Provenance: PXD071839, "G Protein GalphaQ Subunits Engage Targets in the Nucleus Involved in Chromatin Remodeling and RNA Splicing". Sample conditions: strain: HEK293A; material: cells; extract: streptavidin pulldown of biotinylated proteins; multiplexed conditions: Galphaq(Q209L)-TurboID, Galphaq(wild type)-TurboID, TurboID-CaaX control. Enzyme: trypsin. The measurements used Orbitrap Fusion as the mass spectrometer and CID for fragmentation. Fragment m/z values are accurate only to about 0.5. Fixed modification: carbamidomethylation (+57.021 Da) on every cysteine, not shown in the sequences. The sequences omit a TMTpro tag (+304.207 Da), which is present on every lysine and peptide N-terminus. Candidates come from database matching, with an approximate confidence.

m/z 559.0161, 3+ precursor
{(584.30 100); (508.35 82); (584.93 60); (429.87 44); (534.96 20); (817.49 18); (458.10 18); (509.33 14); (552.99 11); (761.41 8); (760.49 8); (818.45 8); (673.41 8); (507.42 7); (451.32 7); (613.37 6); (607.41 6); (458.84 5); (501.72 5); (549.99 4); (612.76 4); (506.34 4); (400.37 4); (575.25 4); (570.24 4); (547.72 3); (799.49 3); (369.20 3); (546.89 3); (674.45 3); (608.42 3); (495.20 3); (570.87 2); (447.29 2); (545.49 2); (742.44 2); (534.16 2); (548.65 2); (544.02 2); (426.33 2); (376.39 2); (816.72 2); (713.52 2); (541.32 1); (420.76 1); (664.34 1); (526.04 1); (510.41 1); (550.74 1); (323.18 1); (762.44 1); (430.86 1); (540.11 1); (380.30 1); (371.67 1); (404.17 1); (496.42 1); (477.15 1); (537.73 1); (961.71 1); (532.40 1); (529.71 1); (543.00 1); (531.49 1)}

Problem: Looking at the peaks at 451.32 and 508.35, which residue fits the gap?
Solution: Taking the difference yields 57.03, in agreement with glycine (G), residue mass 57.02.

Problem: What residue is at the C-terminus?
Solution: K, that is, lysine.

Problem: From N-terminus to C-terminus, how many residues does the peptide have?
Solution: 12 residues.

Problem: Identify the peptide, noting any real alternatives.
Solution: AALLSGPPGVGK
Confidence: very high, 99%
Close rivals: n/a

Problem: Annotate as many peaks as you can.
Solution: b6-H2O²⁺ = 400.37, y6²⁺ = 429.87, b2 = 447.29, y1 = 451.32, b7²⁺ or y7²⁺ = 458.10, y8²⁺ = 501.72, b8²⁺ = 506.34, y2 = 508.35, y2 iso1 = 509.33, b9²⁺ = 534.96, precursor-H2O³⁺ = 552.99, b10²⁺ = 584.30, y3 = 607.41, y3 iso1 = 608.42, b4 = 673.41, b4 iso1 = 674.45, b5 = 760.49, y5 = 761.41, y5 iso1 = 762.44, b6-H2O = 799.49, b6 = 817.49, b6 iso1 = 818.45

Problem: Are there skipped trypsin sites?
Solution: No site was missed.